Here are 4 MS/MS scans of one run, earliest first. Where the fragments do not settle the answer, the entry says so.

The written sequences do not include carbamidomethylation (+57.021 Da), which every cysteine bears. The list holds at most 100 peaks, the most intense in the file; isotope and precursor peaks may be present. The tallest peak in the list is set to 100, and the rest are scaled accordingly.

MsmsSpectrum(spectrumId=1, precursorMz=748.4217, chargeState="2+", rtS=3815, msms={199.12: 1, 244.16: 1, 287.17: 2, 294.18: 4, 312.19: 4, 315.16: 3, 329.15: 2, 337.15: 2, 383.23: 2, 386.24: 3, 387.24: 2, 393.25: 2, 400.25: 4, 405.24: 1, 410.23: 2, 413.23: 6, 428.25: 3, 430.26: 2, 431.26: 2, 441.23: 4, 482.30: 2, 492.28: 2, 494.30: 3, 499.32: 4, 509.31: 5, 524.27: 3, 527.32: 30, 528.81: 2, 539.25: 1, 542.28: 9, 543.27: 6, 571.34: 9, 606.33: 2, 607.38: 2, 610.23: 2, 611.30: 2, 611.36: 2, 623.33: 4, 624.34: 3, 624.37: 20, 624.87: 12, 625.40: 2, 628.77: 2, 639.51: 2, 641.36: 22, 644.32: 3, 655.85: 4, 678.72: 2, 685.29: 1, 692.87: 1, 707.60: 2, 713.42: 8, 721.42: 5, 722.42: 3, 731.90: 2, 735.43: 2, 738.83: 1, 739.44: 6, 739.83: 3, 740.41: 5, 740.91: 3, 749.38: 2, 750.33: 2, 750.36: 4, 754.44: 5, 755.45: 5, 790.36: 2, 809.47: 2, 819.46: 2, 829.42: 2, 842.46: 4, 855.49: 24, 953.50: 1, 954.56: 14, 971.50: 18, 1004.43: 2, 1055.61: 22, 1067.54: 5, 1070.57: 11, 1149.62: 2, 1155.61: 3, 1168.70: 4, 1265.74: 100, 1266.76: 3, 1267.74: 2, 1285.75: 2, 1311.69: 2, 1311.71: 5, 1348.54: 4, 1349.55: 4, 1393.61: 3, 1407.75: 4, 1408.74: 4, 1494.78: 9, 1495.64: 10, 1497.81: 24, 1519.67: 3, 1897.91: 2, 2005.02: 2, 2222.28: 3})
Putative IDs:
1) TEPLTVTLNPPSVK: 99%
Explained peaks: 294.18: int PLT-H2O; 312.19: int PLT; 413.23: y4-NH3; 428.25: y8^2; 430.26: y4; 441.23: b4; 509.31: y5-H2O; 524.27: b5-H2O; 527.32: y5; 542.28: b5; 543.27: b5 iso1; 623.33: b6-H2O; 624.34: b6-H2O iso1; 624.37: y12-H2O^2; 624.87: y12-H2O^2 iso1; 641.36: b6; 754.44: y7; 855.49: b8; 954.56: y9; 1055.61: y10; 1168.70: y11; 1265.74: y12
Likely interfering peptide: IGSGLVQEAAPLVDK, charge 2, m/z 748.92; its peaks: 315.16: b4; 571.34: y5; 713.42: y7; 842.46: y8

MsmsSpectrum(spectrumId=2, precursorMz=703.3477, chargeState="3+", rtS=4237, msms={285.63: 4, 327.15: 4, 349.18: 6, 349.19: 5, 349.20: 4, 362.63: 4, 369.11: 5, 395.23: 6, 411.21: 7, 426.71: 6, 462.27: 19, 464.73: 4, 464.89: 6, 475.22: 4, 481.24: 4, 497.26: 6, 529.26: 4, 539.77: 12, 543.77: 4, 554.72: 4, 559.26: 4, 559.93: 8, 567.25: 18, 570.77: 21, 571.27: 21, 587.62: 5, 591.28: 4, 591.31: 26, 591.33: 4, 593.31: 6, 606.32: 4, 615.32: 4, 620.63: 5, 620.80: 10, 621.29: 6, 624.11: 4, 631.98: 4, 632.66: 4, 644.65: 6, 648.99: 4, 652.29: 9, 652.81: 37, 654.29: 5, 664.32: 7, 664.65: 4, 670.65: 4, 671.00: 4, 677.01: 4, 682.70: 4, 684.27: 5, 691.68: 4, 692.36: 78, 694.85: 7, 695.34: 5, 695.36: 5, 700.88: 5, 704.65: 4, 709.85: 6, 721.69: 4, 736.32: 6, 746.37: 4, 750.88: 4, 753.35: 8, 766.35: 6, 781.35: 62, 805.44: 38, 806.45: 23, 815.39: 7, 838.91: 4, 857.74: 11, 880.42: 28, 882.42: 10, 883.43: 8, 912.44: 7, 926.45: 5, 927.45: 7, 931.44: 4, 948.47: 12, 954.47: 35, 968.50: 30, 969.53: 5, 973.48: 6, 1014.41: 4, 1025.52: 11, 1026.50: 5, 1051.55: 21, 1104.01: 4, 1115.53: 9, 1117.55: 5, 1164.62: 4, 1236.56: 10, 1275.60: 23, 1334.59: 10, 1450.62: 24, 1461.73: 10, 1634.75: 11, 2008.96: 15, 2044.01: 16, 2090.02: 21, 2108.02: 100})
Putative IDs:
1) VDAKDDHVLM[+15.9949]YLTELSSR: 99%
Explained peaks: 349.19: y3; 462.27: y4; 497.26: b9^2; 529.26: b5; 570.77: b10^2; 571.27: b10^2 iso1; 591.31: y5; 631.98: y16^3; 652.29: b11^2; 692.36: y6; 753.35: a7; 781.35: b7; 805.44: y7; 806.45: y7 iso1; 880.42: b8; 968.50: y8; 1051.55: y9-CH4SO; 1115.53: y9; 1164.62: y10-CH4SO; 2008.96: y17; 2108.02: p

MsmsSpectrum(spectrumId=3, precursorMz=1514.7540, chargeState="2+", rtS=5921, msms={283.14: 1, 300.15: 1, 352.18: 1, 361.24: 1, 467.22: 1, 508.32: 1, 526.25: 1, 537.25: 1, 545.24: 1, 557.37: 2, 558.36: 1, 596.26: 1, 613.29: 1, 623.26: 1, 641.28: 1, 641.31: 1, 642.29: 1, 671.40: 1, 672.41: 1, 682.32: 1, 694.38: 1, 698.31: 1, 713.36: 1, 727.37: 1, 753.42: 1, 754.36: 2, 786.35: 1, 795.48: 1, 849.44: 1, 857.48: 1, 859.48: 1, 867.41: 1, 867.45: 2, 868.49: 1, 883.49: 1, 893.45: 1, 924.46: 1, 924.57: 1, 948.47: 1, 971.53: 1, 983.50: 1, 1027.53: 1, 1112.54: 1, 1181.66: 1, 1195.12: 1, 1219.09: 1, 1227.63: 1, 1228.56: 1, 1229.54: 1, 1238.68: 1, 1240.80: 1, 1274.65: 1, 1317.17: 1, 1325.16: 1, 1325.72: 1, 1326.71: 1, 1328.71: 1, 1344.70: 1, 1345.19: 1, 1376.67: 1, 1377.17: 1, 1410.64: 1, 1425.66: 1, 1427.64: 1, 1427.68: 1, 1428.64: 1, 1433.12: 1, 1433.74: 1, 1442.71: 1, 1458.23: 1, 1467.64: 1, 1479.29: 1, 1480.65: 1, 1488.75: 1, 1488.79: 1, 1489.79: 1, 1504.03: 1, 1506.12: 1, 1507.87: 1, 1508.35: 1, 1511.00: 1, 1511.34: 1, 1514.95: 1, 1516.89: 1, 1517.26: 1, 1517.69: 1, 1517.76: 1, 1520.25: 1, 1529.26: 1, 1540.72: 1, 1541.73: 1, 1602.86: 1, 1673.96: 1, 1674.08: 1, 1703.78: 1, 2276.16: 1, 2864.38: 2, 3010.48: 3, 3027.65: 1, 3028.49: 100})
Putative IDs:
1) DPEGELLLGGMDEALYSGPINWNPVTLK: 60%
Explained peaks: 361.24: y3; 557.37: y5; 623.26: b6-H2O; 641.28: b6; 671.40: y6; 754.36: b7; 849.44: b8-H2O; 857.48: y7; 867.45: b8; 924.46: b9; 971.53: y8; 1112.54: b11; 1181.66: y10; 1238.68: y11; 1325.72: y12; 1427.64: b14; 1488.79: y13; 1489.79: y13 iso1; 1540.72: b15; 1541.73: b15 iso1; 1703.78: b16; 2864.38: b27-H2O; 3028.49: p

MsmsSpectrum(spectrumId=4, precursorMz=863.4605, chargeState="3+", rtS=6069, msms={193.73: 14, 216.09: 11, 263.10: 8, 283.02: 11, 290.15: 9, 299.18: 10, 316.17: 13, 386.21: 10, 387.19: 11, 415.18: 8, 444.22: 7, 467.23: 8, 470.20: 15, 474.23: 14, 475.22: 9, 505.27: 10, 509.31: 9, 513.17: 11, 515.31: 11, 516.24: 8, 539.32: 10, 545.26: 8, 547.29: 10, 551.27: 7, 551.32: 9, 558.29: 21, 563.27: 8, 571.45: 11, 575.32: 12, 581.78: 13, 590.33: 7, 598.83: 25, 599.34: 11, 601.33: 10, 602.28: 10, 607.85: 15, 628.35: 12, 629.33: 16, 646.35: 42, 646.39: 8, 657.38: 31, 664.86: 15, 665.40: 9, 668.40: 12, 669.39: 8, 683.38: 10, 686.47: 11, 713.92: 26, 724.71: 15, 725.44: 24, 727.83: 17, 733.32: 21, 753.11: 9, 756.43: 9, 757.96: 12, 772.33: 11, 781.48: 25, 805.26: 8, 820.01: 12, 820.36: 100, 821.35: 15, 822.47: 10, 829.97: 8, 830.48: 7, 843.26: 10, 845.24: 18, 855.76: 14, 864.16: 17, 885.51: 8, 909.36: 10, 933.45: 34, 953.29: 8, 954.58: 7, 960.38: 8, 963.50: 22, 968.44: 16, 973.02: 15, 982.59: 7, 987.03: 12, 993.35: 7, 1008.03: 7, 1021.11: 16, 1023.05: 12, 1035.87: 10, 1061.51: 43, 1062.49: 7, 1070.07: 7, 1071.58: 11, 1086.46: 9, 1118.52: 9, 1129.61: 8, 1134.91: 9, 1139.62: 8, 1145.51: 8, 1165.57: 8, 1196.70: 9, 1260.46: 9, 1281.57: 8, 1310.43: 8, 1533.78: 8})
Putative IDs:
1) TNVFLAPISISAVLTQLSMGASPDR: 99%
Explained peaks: 216.09: b2; 290.15: y2; 387.19: y3; 444.22: b4-H2O; 467.23: y9^2; 474.23: y4; 545.26: y5; 558.29: b5-NH3; 575.32: b5; 581.78: y11^2; 602.28: y6; 628.35: b6-H2O; 629.33: b6-NH3; 646.35: b6; 733.32: y7; 820.36: y8; 933.45: y9; 963.50: y19-NH3^2; 1061.51: y10; 1145.51: y11-NH3

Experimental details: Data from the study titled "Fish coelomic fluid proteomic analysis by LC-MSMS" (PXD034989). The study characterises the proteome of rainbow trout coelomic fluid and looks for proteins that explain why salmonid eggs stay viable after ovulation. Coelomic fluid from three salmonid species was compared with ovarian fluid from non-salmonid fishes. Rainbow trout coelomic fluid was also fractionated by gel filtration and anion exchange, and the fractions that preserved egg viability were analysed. The proteins had been digested by trypsin. Instrument used: timsTOF Pro.